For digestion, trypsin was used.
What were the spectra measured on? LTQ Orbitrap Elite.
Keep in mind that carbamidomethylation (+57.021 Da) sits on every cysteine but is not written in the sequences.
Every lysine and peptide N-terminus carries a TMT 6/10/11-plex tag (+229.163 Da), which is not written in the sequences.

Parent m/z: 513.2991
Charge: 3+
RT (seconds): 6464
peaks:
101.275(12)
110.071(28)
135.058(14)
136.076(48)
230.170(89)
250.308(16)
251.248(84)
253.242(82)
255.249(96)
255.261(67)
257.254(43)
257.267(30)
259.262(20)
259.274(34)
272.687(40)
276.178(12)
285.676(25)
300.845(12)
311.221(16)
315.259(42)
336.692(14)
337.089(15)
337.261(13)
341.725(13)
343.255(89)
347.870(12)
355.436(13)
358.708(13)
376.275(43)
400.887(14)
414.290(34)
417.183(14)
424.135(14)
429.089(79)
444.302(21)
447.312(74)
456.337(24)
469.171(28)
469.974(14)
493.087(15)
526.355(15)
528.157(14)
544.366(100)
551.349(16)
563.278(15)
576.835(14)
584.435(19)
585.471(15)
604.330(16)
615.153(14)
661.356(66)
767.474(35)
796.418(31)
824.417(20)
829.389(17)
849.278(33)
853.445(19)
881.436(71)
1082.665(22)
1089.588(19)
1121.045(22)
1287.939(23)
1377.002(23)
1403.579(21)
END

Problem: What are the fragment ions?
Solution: y1 +K at 376.275, y2 +A at 447.312, y3 +P at 544.366, y3++ at 272.687, b1 +I at 343.255, b2 +T at 444.302, b3 +C at 604.330, b4 +G at 661.356, b5 +Y at 824.417, b6 +G at 881.436, y3-H2O at 526.355, a1 at 315.259, a5 at 796.418, a6 at 853.445, immonium Y at 136.076, intact tag at 230.170

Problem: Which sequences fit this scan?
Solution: ITCGYGLPAK
Match confidence: 99%
Could also be: n/a

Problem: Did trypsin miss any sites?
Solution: Count: 0.